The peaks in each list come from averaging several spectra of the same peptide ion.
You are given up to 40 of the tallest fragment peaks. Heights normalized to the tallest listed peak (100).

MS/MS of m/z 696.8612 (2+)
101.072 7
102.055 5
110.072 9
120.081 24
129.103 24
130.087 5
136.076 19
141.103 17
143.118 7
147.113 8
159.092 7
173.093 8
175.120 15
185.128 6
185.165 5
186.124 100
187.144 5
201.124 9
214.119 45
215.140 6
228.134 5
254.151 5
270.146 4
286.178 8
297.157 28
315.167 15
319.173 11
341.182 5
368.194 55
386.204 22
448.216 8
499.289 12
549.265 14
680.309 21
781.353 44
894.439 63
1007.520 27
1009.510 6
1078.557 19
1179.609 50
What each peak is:
| m/z | ion |
|---|---|
| 175.120 | y(1) |
| 319.173 | y(3) |
| 448.216 | y(4) |
| 549.265 | y(5) |
| 680.309 | y(6) |
| 781.353 | y(7) |
| 894.439 | y(8) |
| 1007.520 | y(9) |
| 1078.557 | y(10) |
| 1179.609 | y(11) |
| 214.119 | b(2) |
| 315.167 | b(3) |
| 386.204 | b(4) |
| 499.289 | b(5) |
| 297.157 | b(3)-H2O |
| 368.194 | b(4)-H2O |
| 186.124 | a(2) |
| 173.093 | internal TA |
| 185.128 | internal AI |
| 187.144 | internal IT-CO |
| 201.124 | internal VT |
| 215.140 | internal IT |
| 286.178 | internal TAI |
| 102.055 | Imm-E |
Proposed sequence: (cam)-GVTAIITMTESGR, 99%
Modified residues: carbamidomethylation on the N-terminus; Matched intensity: 79%; Bonds covered: 10 of 12; Protein's organism: Escherichia coli

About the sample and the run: Organism of origin: Escherichia coli. How were the ions fragmented? By HCD.